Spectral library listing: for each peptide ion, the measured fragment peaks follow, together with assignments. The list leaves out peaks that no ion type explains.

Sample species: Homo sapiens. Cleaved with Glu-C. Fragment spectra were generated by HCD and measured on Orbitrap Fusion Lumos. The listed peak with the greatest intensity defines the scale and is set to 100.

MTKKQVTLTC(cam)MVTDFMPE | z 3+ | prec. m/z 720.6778
120.081 7 imm(F)
148.061 3 y1
187.145 1 internal TL-CO
201.124 1 internal VT
205.101 1 a2
215.140 1 internal TL
217.082 2 internal TD
227.103 2 y2-H2O
233.096 1 b2
245.114 100 y2
262.086 3 internal TC(cam)
292.079 2 internal C(cam)M
364.151 2 internal TDF
376.154 2 y3
391.148 2 internal C(cam)MV
393.127 3 internal TC(cam)M
492.195 2 internal TC(cam)MV
596.316 2 b10++
661.837 4 b11++
711.369 3 b12++
716.412 2 b6
810.403 2 b14-H2O++
817.456 1 b7
819.407 10 b14++
883.938 1 b15-H2O++
884.437 2 b15-H2O++ isotope
892.940 2 b15++
893.441 3 b15++ isotope
912.532 1 b8-H2O
930.543 3 b8
958.460 1 b16++
1031.593 2 b9
1191.622 1 b10
1322.662 1 b11
Conf.: 99%